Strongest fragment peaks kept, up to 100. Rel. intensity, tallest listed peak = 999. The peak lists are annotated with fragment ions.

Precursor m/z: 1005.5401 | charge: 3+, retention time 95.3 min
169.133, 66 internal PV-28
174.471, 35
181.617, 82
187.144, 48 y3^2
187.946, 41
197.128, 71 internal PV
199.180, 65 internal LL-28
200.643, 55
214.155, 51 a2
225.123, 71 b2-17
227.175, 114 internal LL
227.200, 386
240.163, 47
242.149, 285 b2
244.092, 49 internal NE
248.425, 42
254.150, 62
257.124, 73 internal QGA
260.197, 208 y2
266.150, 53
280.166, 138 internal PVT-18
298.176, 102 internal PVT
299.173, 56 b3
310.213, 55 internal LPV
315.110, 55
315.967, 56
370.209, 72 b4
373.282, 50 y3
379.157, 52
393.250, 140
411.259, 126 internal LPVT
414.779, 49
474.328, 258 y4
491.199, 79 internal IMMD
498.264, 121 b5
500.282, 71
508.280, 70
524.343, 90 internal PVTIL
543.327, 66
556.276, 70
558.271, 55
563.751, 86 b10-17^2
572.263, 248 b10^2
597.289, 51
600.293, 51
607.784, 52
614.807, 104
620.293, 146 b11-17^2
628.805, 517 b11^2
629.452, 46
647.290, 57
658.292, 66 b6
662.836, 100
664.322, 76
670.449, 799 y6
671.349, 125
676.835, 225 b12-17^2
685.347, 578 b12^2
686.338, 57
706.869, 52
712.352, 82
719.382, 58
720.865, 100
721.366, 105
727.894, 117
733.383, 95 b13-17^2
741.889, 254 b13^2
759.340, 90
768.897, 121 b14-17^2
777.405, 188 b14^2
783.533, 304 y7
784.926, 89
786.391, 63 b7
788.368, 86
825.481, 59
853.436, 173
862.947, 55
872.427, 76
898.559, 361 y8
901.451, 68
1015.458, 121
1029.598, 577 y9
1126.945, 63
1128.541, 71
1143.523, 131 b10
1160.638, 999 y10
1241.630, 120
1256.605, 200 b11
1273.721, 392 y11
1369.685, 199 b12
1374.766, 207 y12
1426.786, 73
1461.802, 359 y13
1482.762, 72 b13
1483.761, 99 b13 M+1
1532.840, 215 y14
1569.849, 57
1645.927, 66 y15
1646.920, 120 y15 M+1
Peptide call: LQGAQC[Carbamidomethyl]KNNELLLASTIMMDLPVTILK
Certainty: very strong, 99%
Chemical formula: C131H228N34O40S3 | Precursor error: -1.0 ppm | Intensity explained: 72% | Bonds covered: 21 of 26 | Taxon: Drosophila melanogaster | Observed mass: 3013.598 Da | Stretches of unproven order: L1-Q2, N8-E10, P22-V23, L26-K27

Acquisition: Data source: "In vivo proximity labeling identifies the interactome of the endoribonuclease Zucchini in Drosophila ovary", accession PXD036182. Sample from Drosophila melanogaster. Recorded for this sample: material: ovary; genotype: transgenic Zucchini-TurboID; treatment: bait: Zucchini-TurboID; extract: streptavidin-enriched biotinylated peptides. Proteolytic enzyme: trypsin. Precursors were fragmented using HCD; instrument: Orbitrap Eclipse.